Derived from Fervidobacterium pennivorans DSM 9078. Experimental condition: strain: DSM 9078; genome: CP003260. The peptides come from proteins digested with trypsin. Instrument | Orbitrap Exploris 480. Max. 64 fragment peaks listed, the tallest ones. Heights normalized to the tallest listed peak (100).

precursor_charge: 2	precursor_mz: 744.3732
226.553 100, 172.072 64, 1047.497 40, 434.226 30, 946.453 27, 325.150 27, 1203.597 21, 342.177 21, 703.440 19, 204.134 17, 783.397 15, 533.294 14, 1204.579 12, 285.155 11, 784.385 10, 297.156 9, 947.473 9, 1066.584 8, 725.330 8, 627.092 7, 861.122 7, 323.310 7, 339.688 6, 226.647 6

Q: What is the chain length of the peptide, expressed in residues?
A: Length: 14 residues.

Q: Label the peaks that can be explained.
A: 204.134 = y2 | 434.226 = y4 | 533.294 = y5 | 783.397 = y7 | 946.453 = y8 | 1047.497 = y9 | 1203.597 = y11 | 172.072 = b2 | 285.155 = b3 | 342.177 = b4 | 325.150 = b4-NH3

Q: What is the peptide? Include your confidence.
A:
1. GNLGVTYSYVTEGK, probability 99%